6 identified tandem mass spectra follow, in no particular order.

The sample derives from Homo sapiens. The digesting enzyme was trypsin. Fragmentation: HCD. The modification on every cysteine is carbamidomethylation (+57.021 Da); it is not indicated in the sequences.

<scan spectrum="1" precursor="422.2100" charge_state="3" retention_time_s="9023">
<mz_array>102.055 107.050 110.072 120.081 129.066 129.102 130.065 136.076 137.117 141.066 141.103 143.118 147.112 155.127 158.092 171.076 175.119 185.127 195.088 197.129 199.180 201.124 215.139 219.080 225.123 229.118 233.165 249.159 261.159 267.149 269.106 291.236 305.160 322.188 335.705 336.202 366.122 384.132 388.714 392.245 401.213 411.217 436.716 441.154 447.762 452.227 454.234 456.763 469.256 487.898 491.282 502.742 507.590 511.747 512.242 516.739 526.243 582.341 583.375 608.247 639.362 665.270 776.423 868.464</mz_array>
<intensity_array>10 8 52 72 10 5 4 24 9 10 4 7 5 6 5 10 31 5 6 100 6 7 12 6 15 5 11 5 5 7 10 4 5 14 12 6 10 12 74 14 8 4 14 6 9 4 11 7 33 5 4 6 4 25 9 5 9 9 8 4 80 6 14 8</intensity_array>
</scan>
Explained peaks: y1 +R = 175.12; y2 +F = 322.19; y3 +F = 469.26; y4 +I = 582.34; y5 +G = 639.36; y6 +H = 776.42; y6++ = 388.71; y7++ +M = 454.23; y8++ +D = 511.75; y1-NH3 = 158.09; y2-NH3 = 305.16; y3-NH3 = 452.23; y8-H2O++ = 502.74; b2-H2O = 225.12; b5-H2O = 608.25; b6-H2O = 665.27; a1 = 102.06; a2 = 215.14; int(HG) = 195.09; int(LD-CO) = 201.12; int(LD) = 229.12; int(IF-CO) = 233.17; int(IF) = 261.16; int(MH) = 269.11; int(DMH) = 384.13; int(DMHG) = 441.15; immonium H = 110.07; immonium F = 120.08
Assignment: ELDMHGIFFR, probability 99%

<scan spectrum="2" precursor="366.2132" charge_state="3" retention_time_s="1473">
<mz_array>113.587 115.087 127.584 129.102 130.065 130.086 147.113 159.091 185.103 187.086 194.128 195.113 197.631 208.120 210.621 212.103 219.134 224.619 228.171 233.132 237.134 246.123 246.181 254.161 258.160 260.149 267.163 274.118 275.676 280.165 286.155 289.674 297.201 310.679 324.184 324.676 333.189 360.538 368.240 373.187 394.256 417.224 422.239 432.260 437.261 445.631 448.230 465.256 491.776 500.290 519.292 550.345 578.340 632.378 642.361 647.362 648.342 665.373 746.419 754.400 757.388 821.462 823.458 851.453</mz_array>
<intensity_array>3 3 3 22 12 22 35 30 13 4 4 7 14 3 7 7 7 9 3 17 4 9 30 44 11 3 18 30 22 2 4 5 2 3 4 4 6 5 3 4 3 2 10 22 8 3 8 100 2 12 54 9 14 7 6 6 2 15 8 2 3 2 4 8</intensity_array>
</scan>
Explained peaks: y1 +K = 147.11; y2 +V = 246.18; y3 +W = 432.26; y4 +S = 519.29; y4++ = 260.15; y5 +I = 632.38; y6 +N = 746.42; y7++ +P = 422.24; y8++ +R = 500.29; b2 +PR = 254.16; b2++ = 127.58; b4 +PN = 465.26; b4++ = 233.13; b5 +I = 578.34; b5++ = 289.67; b6 +S = 665.37; b6++ = 333.19; b7 +W = 851.45; y1-H2O = 129.10; y1-NH3 = 130.09; y2-H2O = 228.17; y3-NH3++ = 208.12; y8-NH3++ = 491.78; b2-NH3 = 237.13; b4-NH3 = 448.23; b4-NH3++ = 224.62; b6-H2O = 647.36; b6-NH3 = 648.34; b6-H2O++ = 324.18; b6-NH3++ = 324.68; b7-H2O++ = 417.22; a4 = 437.26; a5 = 550.35; a7 = 823.46; prec-NH3+++ = 360.54; int(PN) = 212.10; int(SW-CO) = 246.12; int(WV-CO) = 258.16; int(SW) = 274.12; int(WV) = 286.16; int(SWV) = 373.19; immonium W = 159.09
Assignment: PRPNISWVK, probability 99%

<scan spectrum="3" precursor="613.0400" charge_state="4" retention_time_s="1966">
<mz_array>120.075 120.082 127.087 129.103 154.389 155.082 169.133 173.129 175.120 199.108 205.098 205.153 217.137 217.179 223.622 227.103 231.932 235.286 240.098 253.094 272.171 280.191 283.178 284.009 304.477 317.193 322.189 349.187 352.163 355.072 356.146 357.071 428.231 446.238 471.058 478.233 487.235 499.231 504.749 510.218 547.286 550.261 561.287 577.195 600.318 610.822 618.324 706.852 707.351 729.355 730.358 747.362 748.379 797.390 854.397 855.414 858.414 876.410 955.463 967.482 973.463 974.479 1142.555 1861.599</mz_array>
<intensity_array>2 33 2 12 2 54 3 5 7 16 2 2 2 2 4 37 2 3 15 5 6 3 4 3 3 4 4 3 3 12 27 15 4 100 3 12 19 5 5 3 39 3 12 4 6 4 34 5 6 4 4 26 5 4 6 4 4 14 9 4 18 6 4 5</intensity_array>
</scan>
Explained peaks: y1 +R = 175.12; y3 +SS = 349.19; y4 +P = 446.24; y4++ = 223.62; y5 +T = 547.29; y6 +A = 618.32; y7 +E = 747.36; y8 +E = 876.41; y9 +P = 973.46; y9++ = 487.24; y4-H2O = 428.23; y6-H2O = 600.32; y7-H2O = 729.36; y9-H2O++ = 478.23; y11-H2O++ = 550.26; b2-CH4SO = 155.08; b3-CH4SO = 283.18; int(TP) = 199.11; int(FG) = 205.10; int(PE) = 227.10; int(PEE) = 356.15; immonium F = 120.08
Assignment: AM(+15.99)KPPGGESSNLFGSPEEATPSSR, probability 90%

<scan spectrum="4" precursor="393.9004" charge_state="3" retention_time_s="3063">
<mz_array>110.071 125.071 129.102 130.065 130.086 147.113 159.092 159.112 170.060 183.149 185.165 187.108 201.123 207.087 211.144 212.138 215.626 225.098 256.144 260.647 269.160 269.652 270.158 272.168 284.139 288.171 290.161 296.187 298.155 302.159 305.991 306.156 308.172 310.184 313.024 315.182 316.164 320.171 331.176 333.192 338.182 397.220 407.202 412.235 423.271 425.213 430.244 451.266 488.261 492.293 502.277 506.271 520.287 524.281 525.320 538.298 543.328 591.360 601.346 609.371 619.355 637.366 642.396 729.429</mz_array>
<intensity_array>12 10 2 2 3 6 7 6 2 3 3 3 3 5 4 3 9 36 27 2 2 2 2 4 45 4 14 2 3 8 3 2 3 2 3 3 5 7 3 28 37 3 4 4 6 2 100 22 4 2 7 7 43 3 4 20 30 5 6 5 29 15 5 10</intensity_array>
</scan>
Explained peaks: y1 +K = 147.11; y2 +W = 333.19; y3 +P = 430.24; y3++ = 215.63; y4 +L = 543.33; y4++ = 272.17; y5 +V = 642.40; y6 +S = 729.43; b2 +HS = 225.10; b3 +I = 338.18; b4 +I = 451.27; b5 +S = 538.30; b5++ = 269.65; b6 +V = 637.37; y1-H2O = 129.10; y1-NH3 = 130.09; y2-H2O = 315.18; y2-NH3 = 316.16; y3-H2O = 412.24; y4-H2O = 525.32; b2-H2O = 207.09; b3-H2O = 320.17; b5-H2O = 520.29; b5-H2O++ = 260.65; b6-H2O = 619.36; a3 = 310.18; a4 = 423.27; a6 = 609.37; int(SV-CO) = 159.11; int(LP-CO) = 183.15; int(SV) = 187.11; int(SI) = 201.12; int(LP) = 211.14; int(PW-CO) = 256.14; int(PW) = 284.14; int(LPW) = 397.22; immonium H = 110.07; immonium W = 159.09
Assignment: HSIISVLPWK, probability 99%

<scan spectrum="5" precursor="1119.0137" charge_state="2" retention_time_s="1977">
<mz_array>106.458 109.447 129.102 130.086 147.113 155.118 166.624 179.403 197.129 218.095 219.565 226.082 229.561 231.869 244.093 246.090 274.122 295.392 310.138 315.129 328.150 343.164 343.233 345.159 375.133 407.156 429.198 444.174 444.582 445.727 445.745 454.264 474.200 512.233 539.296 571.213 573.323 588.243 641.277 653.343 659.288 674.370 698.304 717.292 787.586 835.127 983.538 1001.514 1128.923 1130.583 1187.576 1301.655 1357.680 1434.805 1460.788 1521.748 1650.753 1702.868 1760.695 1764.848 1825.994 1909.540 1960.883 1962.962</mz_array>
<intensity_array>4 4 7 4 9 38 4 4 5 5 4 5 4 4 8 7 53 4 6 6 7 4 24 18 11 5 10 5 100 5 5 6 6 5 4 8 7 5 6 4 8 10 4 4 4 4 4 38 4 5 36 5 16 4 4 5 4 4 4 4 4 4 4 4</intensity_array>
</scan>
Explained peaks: y1 +K = 147.11; y3 +PV = 343.23; y5 +TE = 573.32; y6 +T = 674.37; y9 +PTE = 1001.51; y11 +GE = 1187.58; y13 +GI = 1357.68; b2 +(+43.01)-VM = 274.12; b3 +A = 345.16; b4 +E = 474.20; b5 +N = 588.24; b6 +E = 717.29; y1-H2O = 129.10; y1-NH3 = 130.09; y4-H2O = 454.26; b5-NH3 = 571.21; int(EPT-H2O) = 310.14; int(AEN) = 315.13; int(EPT) = 328.15; int(NEY) = 407.16; int(PTET) = 429.20; int(AENE) = 444.17; int(PTETTE) = 659.29
Assignment: (+43.01)-VMAENEYGIGEPTETTEPVK, probability 99%

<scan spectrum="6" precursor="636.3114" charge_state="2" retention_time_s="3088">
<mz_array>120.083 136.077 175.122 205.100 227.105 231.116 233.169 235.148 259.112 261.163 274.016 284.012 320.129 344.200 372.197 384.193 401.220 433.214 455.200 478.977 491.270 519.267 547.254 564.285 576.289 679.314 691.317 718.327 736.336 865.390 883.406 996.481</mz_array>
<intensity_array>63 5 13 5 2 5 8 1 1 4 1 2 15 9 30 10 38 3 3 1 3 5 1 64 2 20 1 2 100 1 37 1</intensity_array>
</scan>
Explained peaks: y1 +R = 175.12; y3 +PE = 401.22; y4 +Y = 564.29; y5 +D = 679.31; y6 +G = 736.34; y7 +F = 883.41; y3-NH3 = 384.19; y4-NH3 = 547.25; y6-H2O = 718.33; y7-H2O = 865.39; b2-NH3 = 259.11; b3-NH3 = 372.20; b4-NH3 = 519.27; b5-NH3 = 576.29; b6-NH3 = 691.32; int(FG) = 205.10; int(PE) = 227.11; int(FL-CO) = 233.17; int(FL) = 261.16; int(FGD) = 320.13; int(LFGD) = 433.21; immonium F = 120.08; immonium Y = 136.08
Assignment: QFLFGDYPER, probability 99%